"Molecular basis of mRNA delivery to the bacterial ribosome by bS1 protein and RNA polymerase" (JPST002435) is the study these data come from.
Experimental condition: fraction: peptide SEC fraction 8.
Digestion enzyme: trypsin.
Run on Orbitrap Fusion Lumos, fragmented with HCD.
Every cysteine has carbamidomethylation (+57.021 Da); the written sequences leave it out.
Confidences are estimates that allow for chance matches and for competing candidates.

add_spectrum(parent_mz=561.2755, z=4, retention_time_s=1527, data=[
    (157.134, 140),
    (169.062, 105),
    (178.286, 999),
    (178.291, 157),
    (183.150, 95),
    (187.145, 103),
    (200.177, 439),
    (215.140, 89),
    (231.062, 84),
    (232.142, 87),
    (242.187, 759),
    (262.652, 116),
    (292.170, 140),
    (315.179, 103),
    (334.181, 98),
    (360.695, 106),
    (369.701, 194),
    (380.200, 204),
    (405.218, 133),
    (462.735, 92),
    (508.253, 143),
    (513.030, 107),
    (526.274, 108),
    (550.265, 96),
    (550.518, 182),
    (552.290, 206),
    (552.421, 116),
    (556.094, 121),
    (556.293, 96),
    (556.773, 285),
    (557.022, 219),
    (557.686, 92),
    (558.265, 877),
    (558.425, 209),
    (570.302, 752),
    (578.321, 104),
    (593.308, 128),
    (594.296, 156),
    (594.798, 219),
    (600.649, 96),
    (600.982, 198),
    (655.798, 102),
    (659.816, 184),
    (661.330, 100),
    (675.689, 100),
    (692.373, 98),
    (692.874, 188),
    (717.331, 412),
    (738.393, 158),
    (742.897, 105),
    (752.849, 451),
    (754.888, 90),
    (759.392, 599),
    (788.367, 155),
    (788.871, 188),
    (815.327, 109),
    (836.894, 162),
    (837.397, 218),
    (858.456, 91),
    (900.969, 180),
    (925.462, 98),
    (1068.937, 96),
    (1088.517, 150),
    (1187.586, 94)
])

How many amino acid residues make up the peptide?
The peptide has 21 residues.

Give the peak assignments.
759.392 -> y6+; 380.200 -> y6++; 858.456 -> y7+; 1088.517 -> y9+; 1187.586 -> y10+; 594.296 -> y10++; 659.816 -> y11++; 717.331 -> y12++; 752.849 -> y13++; 788.367 -> y14++; 836.894 -> y15++; 558.265 -> y15+++; 315.179 -> b3+; 570.302 -> b6+; 334.181 -> b7++; 738.393 -> b8+; 369.701 -> b8++; 405.218 -> b9++; 462.735 -> b10++; 552.290 -> b6-H2O+; 360.695 -> b8-H2O++; 556.773 -> parent-H2O++++; 557.022 -> parent-NH3++++; 231.062 -> internal DD; 594.798 -> y10++ M+1; 788.871 -> y14++ M+1; 837.397 -> y15++ M+1

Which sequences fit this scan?
- SARPGTPAADMVDDVPEEEKK (very strong)

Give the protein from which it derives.
tRNA-2-methylthio-N(6)-dimethylallyladenosine synthase (miaB, P0AEI3), residues 339 to 359.

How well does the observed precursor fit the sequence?
Calculated m/z 561.2719 implies an error of +6.5 ppm.

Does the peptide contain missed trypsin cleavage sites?
1 (after K20).